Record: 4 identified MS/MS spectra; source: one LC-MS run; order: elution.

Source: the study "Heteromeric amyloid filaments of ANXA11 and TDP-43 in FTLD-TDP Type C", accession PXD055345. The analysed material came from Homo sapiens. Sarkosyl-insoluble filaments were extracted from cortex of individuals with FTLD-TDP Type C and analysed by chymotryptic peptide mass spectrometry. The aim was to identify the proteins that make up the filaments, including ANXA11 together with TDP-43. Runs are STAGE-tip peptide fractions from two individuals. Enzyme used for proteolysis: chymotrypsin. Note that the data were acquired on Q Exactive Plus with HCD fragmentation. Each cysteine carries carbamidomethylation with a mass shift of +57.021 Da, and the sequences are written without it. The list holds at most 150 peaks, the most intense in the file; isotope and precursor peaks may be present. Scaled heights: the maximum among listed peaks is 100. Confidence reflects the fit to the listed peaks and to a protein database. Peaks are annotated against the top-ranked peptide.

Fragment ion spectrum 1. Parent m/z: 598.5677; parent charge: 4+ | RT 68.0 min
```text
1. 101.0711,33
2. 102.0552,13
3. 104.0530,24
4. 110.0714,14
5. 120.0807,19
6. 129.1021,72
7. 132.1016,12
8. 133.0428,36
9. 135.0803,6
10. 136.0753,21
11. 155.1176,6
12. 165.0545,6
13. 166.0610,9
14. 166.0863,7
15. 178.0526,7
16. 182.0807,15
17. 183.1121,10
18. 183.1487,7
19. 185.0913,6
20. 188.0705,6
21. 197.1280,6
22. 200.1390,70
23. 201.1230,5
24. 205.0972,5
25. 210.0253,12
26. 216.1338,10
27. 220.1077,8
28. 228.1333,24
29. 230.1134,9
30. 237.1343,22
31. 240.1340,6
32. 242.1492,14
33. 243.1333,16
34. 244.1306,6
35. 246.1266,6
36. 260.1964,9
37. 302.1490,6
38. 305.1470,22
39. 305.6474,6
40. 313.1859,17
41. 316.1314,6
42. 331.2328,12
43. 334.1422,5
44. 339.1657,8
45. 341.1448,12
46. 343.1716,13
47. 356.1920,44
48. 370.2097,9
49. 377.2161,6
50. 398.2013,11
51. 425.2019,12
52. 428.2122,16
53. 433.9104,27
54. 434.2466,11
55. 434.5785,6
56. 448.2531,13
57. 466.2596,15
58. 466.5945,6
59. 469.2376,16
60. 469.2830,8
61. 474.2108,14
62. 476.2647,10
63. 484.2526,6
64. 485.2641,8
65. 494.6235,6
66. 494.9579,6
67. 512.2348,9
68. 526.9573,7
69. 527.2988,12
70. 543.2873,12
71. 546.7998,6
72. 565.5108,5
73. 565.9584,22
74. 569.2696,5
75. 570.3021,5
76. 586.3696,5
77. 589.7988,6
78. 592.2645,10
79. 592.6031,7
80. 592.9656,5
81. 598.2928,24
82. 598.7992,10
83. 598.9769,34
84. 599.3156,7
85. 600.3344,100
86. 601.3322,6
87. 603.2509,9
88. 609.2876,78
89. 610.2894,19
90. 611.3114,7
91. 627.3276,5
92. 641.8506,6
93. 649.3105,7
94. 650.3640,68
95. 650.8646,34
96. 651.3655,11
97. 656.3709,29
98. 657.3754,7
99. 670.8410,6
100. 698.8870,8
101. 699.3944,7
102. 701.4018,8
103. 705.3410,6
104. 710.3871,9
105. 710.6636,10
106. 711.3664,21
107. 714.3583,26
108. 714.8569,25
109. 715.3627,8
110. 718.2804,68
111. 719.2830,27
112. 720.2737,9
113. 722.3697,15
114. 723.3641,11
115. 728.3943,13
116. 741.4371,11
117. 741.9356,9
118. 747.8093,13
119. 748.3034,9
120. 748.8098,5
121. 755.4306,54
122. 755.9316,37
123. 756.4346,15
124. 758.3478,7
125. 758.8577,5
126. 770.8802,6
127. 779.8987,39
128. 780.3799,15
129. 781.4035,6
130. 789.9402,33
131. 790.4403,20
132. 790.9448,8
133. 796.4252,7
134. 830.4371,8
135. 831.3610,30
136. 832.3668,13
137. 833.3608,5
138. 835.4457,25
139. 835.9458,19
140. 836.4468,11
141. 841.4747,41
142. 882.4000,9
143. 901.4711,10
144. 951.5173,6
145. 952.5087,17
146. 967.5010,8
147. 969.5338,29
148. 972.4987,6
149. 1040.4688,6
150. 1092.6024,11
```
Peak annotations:
m/z 101.0711: imm(Q)
m/z 102.0552: imm(E)
m/z 104.0530: imm(M)
m/z 120.0807: b2-H2O++
m/z 133.0428: imm(C(cam))
m/z 136.0753: imm(Y)
m/z 182.0807: y1+
m/z 240.1340: b2-NH3+
m/z 305.1470: y5++
m/z 305.6474: y5++ 13C
m/z 313.1859: internal PSK
m/z 425.2019: y3+
m/z 428.2122: internal PSKD
m/z 433.9104: b11+++
m/z 434.2466: b11+++ 13C
m/z 434.5785: b11+++ 13C2
m/z 448.2531: b8-H2O++
m/z 466.2596: b12+++
m/z 466.5945: b12+++ 13C
m/z 512.2348: y4+
m/z 592.2645: y5-NH3+
m/z 609.2876: y5+
m/z 610.2894: y5+ 13C
m/z 641.8506: b11-NH3++
m/z 650.3640: b11++
m/z 650.8646: b11++ 13C
m/z 651.3655: b11++ 13C2
m/z 698.8870: b12++
m/z 699.3944: b12++ 13C
m/z 705.3410: y6-NH3+
m/z 722.3697: y6+
m/z 755.4306: b13++
m/z 755.9316: b13++ 13C
m/z 756.4346: b13++ 13C2
m/z 835.4457: b14++
m/z 835.9458: b14++ 13C
m/z 836.4468: b14++ 13C2
m/z 882.4000: y7+
Putative IDs:
* KQKVSVNERVMPICLPSKDY (0.90)

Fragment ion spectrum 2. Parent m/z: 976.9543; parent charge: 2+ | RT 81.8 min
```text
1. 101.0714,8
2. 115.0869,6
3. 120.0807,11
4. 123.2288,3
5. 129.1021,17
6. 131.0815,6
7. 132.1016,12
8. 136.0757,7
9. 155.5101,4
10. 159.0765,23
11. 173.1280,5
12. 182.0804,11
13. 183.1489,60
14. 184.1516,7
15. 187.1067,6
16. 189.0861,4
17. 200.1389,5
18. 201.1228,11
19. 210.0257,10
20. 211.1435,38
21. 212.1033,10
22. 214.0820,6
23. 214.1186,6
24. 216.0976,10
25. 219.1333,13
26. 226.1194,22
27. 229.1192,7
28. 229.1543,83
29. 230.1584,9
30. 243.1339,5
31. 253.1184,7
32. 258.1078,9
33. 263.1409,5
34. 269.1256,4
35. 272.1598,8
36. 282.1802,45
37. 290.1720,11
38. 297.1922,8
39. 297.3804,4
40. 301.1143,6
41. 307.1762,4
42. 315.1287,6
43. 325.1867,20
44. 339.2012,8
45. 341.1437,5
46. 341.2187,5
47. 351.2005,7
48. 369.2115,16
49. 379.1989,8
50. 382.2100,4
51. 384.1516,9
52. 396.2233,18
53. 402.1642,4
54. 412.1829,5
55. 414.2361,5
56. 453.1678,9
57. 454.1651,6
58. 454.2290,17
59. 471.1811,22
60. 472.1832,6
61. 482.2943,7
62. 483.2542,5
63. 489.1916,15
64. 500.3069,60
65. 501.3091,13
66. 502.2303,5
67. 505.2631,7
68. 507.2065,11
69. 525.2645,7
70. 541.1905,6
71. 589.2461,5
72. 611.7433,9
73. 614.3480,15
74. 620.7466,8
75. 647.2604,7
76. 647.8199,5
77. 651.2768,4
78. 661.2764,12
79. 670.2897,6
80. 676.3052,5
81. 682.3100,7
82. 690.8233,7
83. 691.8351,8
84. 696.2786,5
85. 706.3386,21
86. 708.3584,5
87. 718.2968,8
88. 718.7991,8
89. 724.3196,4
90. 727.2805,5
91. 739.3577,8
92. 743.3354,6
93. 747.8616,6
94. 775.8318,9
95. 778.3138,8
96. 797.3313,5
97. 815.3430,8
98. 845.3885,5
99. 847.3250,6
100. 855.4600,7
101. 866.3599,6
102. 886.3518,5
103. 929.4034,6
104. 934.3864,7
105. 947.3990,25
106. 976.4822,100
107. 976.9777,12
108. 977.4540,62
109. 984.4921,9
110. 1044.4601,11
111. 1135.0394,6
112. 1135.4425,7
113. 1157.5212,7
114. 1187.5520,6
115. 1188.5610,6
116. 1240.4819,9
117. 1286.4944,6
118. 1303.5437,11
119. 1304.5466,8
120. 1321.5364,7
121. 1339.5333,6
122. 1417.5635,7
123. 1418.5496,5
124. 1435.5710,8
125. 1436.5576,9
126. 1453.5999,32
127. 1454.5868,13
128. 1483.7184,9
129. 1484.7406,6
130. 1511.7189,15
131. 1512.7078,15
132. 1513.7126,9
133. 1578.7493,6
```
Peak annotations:
m/z 132.1016: y1+
m/z 189.0861: b2+
m/z 201.1228: y2-H2O+
m/z 219.1333: y2+
m/z 258.1078: b3-H2O+
m/z 272.1598: y3-H2O+
m/z 282.1802: internal PIA
m/z 290.1720: y3+
m/z 315.1287: b4-H2O+
m/z 325.1867: internal NPI
m/z 369.2115: internal PIAS
m/z 396.2233: internal NPIA
m/z 402.1642: b5-H2O+
m/z 482.2943: y5-H2O+
m/z 489.1916: b6-H2O+
m/z 500.3069: y5+
m/z 501.3091: y5+ 13C
m/z 507.2065: b6+
m/z 614.3480: y6+
m/z 778.3138: b9+
m/z 984.4921: y10-NH3+
m/z 1135.4425: b13-H2O+
m/z 1240.4819: b14+
m/z 1321.5364: b15-H2O+
m/z 1435.5710: b16-H2O+
m/z 1436.5576: b16-NH3+
m/z 1453.5999: b16+
Putative IDs:
* TSSGSSPSSSSSNSVNPIASL (0.90)

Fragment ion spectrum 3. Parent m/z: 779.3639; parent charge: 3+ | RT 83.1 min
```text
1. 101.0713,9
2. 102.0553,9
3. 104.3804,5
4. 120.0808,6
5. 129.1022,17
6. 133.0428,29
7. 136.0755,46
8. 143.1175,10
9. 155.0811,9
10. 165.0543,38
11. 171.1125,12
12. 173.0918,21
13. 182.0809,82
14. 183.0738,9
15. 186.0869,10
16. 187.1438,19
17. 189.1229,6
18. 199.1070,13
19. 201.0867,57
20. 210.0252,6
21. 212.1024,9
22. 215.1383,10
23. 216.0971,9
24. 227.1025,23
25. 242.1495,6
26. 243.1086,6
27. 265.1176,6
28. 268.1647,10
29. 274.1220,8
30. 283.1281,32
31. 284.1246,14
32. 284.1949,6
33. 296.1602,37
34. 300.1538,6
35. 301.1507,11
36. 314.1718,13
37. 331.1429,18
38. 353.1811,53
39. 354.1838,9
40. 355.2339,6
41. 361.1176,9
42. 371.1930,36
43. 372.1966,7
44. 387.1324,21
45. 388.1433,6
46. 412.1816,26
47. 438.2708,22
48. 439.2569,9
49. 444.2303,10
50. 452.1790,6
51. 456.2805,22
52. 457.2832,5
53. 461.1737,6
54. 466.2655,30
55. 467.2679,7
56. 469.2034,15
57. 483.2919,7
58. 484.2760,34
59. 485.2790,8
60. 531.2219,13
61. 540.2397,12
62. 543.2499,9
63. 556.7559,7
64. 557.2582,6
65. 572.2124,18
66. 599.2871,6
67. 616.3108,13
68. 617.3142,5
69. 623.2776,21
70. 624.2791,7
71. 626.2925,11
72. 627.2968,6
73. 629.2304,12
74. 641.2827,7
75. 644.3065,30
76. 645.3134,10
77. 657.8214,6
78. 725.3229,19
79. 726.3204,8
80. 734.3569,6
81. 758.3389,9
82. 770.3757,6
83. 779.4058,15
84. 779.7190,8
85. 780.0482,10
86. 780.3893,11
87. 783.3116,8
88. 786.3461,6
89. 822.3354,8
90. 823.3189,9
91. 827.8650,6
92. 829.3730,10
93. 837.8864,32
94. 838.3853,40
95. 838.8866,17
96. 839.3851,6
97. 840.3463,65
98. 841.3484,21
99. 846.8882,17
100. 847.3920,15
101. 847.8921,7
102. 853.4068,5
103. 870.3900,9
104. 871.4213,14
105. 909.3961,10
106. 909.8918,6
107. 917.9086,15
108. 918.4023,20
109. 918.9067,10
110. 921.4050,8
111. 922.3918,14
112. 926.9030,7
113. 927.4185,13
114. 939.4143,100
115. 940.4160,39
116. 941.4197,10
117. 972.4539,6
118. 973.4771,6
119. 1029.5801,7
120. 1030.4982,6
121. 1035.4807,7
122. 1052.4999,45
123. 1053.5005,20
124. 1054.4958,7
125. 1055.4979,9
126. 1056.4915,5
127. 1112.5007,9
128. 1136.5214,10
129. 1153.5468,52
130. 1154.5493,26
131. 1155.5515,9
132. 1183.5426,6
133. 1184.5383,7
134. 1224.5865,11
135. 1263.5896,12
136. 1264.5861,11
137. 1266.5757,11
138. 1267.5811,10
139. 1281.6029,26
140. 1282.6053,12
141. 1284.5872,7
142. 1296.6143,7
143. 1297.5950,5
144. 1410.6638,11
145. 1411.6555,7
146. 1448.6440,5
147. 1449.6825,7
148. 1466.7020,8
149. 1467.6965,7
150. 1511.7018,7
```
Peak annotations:
m/z 101.0713: imm(Q)
m/z 102.0553: a1+
m/z 133.0428: imm(C(cam))
m/z 136.0755: imm(Y)
m/z 143.1175: internal LG-CO
m/z 171.1125: internal LG
m/z 173.0918: a2+
m/z 182.0809: y1+
m/z 183.0738: b2-H2O+
m/z 186.0869: internal GQ
m/z 187.1438: internal TL-CO
m/z 199.1070: internal PE-CO
m/z 201.0867: b2+
m/z 215.1383: internal TL
m/z 216.0971: internal NT
m/z 227.1025: internal PE
m/z 242.1495: internal ALG
m/z 243.1086: internal GQG
m/z 265.1176: y2-H2O+
m/z 274.1220: internal LC
m/z 283.1281: y2+
m/z 284.1246: internal PEG
m/z 284.1949: internal LGL
m/z 296.1602: b3-H2O+
m/z 314.1718: b3+
m/z 331.1429: internal GLC
m/z 353.1811: b4-H2O+
m/z 354.1838: b4-H2O+ 13C
m/z 355.2339: internal ALGL
m/z 371.1930: b4+
m/z 372.1966: b4+ 13C
m/z 387.1324: internal CPE
m/z 388.1433: internal GDNT
m/z 412.1816: internal PEGQ
m/z 444.2303: internal LGLC
m/z 456.2805: a5+
m/z 457.2832: a5+ 13C
m/z 466.2655: b5-H2O+
m/z 467.2679: b5-H2O+ 13C
m/z 469.2034: internal PEGQG
m/z 484.2760: b5+
m/z 485.2790: b5+ 13C
m/z 540.2397: internal PEGQGA
m/z 616.3108: a6+
m/z 617.3142: a6+ 13C
m/z 626.2925: b6-H2O+
m/z 627.2968: b6-H2O+ 13C
m/z 644.3065: b6+
m/z 645.3134: b6+ 13C
m/z 725.3229: y6+
m/z 726.3204: y6+ 13C
m/z 822.3354: y7-H2O+
m/z 823.3189: y7-NH3+
m/z 837.8864: y16-H2O++
m/z 838.3853: y16-NH3++
m/z 838.8866: y16-NH3++ 13C
m/z 839.3851: y16-NH3++ 13C2
m/z 840.3463: y7+
m/z 841.3484: y7+ 13C
m/z 846.8882: y16++
m/z 847.3920: y16++ 13C
m/z 847.8921: y16++ 13C2
m/z 917.9086: y17-H2O++
m/z 918.4023: y17-NH3++
m/z 918.9067: y17-NH3++ 13C
m/z 921.4050: y8-H2O+
m/z 922.3918: y8-NH3+
m/z 926.9030: y17++
m/z 927.4185: b9+
m/z 939.4143: y8+
m/z 940.4160: y8+ 13C
m/z 941.4197: y8+ 13C2
m/z 1035.4807: y9-NH3+
m/z 1052.4999: y9+
m/z 1053.5005: y9+ 13C
m/z 1054.4958: y9+ 13C2
m/z 1055.4979: y9+ 13C3
m/z 1112.5007: b11+
m/z 1136.5214: y10-NH3+
m/z 1153.5468: y10+
m/z 1154.5493: y10+ 13C
m/z 1155.5515: a12+
m/z 1183.5426: b12+
m/z 1184.5383: b12+ 13C
m/z 1224.5865: y11+
m/z 1263.5896: y12-H2O+
m/z 1264.5861: y12-H2O+ 13C
m/z 1266.5757: b13-H2O+
m/z 1267.5811: b13-H2O+ 13C
m/z 1281.6029: y12+
m/z 1282.6053: y12+ 13C
m/z 1284.5872: b13+
Putative IDs:
* EALGLCPEGQGATLVDRGDNTY (0.99)

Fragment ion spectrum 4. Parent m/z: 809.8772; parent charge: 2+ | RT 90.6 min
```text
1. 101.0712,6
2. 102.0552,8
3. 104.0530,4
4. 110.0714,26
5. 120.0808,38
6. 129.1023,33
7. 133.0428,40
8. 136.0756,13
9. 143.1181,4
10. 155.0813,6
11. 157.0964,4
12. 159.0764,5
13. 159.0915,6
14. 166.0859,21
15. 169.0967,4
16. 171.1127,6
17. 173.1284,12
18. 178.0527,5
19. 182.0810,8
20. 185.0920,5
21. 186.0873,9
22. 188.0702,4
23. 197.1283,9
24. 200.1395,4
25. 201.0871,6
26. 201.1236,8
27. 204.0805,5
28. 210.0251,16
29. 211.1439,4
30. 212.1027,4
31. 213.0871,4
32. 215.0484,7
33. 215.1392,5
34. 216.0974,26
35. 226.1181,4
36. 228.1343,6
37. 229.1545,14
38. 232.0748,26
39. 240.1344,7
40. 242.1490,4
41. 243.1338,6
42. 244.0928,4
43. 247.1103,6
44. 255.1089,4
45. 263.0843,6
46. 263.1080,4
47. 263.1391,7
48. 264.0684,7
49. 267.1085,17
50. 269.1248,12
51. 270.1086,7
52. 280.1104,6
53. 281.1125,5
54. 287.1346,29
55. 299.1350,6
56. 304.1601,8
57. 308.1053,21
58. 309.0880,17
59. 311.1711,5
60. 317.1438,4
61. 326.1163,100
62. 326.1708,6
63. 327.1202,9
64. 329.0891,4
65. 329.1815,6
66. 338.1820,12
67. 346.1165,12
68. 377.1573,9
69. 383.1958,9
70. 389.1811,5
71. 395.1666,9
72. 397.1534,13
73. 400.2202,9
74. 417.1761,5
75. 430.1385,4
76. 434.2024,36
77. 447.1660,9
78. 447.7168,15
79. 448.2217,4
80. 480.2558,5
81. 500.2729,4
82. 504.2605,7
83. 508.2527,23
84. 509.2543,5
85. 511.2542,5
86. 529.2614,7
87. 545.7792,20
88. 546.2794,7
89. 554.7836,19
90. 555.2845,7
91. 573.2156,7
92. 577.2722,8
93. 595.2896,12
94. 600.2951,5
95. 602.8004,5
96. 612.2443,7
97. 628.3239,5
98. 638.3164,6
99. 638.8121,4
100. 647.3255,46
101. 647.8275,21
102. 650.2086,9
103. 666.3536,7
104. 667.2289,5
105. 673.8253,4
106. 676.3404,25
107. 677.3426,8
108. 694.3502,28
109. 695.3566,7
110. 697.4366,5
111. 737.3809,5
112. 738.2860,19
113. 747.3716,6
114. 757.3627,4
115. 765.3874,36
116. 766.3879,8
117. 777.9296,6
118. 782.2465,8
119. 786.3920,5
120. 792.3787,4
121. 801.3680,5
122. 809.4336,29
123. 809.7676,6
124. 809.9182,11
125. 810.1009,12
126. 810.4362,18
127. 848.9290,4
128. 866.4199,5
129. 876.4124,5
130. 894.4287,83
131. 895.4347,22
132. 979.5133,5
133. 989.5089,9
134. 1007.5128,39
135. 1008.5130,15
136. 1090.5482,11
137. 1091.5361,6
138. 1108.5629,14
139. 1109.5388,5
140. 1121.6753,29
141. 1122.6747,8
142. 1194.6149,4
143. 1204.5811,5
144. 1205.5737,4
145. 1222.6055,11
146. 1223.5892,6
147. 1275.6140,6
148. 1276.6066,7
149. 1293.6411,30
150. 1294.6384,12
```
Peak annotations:
m/z 101.0712: imm(Q)
m/z 102.0552: imm(E)
m/z 110.0714: imm(H)
m/z 120.0808: imm(F)
m/z 133.0428: imm(C(cam))
m/z 143.1181: internal VA-CO
m/z 166.0859: y1+
m/z 171.1127: internal VA
m/z 173.1284: internal LS-CO
m/z 186.0873: internal NA
m/z 197.1283: internal IT-H2O
m/z 201.0871: internal AE
m/z 201.1236: internal LS
m/z 204.0805: internal AC-CO
m/z 215.1392: internal IT
m/z 216.0974: internal TN
m/z 232.0748: internal AC
m/z 242.1490: internal QL
m/z 243.1338: internal EI
m/z 267.1085: b2+
m/z 269.1248: internal TNA-H2O
m/z 287.1346: internal TNA
m/z 308.1053: y2-H2O+
m/z 311.1711: internal QLS-H2O
m/z 326.1163: y2+
m/z 327.1202: y2+ 13C
m/z 329.1815: internal QLS
m/z 346.1165: internal NAC
m/z 377.1573: b3-H2O+
m/z 383.1958: b7++
m/z 395.1666: b3+
m/z 397.1534: y3+
m/z 400.2202: internal ITNA
m/z 447.1660: internal TNAC
m/z 447.7168: b8++
m/z 448.2217: b8++ 13C
m/z 480.2558: a4+
m/z 504.2605: b9++
m/z 508.2527: b4+
m/z 509.2543: b4+ 13C
m/z 545.7792: b10-H2O++
m/z 546.2794: b10-H2O++ 13C
m/z 554.7836: b10++
m/z 555.2845: b10++ 13C
m/z 577.2722: b5-H2O+
m/z 602.8004: b11-H2O++
m/z 612.2443: y5+
m/z 638.3164: b12-H2O++
m/z 638.8121: b12-H2O++ 13C
m/z 647.3255: b12++
m/z 647.8275: b12++ 13C
m/z 666.3536: a6+
m/z 676.3404: b6-H2O+
m/z 677.3426: b6-H2O+ 13C
m/z 694.3502: b6+
m/z 695.3566: b6+ 13C
m/z 747.3716: b7-H2O+
m/z 765.3874: b7+
m/z 766.3879: b7+ 13C
m/z 801.3680: prec-NH3++
m/z 876.4124: b8-H2O+
m/z 894.4287: b8+
m/z 895.4347: b8+ 13C
m/z 979.5133: a9+
m/z 989.5089: b9-H2O+
m/z 1007.5128: b9+
m/z 1008.5130: b9+ 13C
m/z 1090.5482: b10-H2O+
m/z 1091.5361: b10-NH3+
m/z 1108.5629: b10+
m/z 1194.6149: a11+
m/z 1222.6055: b11+
m/z 1276.6066: b12-NH3+
m/z 1293.6411: b12+
m/z 1294.6384: b12+ 13C
Putative IDs:
* HEQLSVAEITNACF (0.99)